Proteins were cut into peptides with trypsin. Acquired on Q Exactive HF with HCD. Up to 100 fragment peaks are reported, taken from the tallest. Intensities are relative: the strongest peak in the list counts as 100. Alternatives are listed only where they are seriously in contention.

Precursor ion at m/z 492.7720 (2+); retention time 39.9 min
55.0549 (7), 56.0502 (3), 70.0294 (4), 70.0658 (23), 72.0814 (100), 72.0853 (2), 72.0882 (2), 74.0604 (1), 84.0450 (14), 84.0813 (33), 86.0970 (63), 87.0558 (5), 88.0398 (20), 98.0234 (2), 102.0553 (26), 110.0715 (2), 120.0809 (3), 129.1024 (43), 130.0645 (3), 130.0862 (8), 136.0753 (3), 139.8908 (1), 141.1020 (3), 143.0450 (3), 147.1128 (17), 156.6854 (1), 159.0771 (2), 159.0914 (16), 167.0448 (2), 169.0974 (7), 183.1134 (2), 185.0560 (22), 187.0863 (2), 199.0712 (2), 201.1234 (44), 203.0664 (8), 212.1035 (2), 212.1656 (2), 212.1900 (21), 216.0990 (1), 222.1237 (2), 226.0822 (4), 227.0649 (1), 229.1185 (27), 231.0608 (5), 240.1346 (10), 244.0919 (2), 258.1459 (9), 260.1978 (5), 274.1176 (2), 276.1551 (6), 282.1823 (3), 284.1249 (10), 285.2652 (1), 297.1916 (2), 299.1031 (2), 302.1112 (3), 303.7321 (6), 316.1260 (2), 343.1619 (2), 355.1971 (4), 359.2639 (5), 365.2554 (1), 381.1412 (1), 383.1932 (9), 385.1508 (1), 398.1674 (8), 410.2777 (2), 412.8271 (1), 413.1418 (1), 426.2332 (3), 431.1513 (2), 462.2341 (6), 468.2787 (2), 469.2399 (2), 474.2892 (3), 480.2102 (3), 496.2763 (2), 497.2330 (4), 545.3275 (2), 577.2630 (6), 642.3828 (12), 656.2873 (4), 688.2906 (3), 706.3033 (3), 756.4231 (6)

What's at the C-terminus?
K = lysine.

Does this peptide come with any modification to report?
No, none.

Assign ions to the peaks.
{"72.0814": "imm. V", "86.0970": "imm. L/I", "201.1234": "a(2)", "129.1024": "y(1)-H2O", "84.0813": "imm. K-NH3", "229.1185": "b(2)", "102.0553": "imm. E", "70.0658": "imm. P", "88.0398": "imm. D", "147.1128": "y(1)", "84.0450": "imm. E-H2O", "642.3828": "y(6)", "284.1249": "internal-PAD", "383.1932": "internal-PADV", "130.0862": "y(1)-NH3", "398.1674": "internal-NPAD", "169.0974": "internal-PA", "756.4231": "y(7)", "87.0558": "imm. N", "260.1978": "y(2)", "359.2639": "y(3)", "226.0822": "internal-EN-H2O", "141.1020": "internal-PA-CO", "474.2892": "y(4)", "496.2763": "internal-PADVL", "545.3275": "y(5)", "212.1035": "internal-NP", "343.1619": "b(3)", "244.0919": "internal-EN", "216.0990": "internal-EN-CO"}

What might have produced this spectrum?
VENPADVLK - high, 99%
Probably mixed in: DDEKPALEDWEK/3 at m/z 492.23, with b(2) 231.0608, y(2) 276.1551, y(3) 462.2341, y(4) 577.2630, b(6) 656.2873, y(5) 706.3033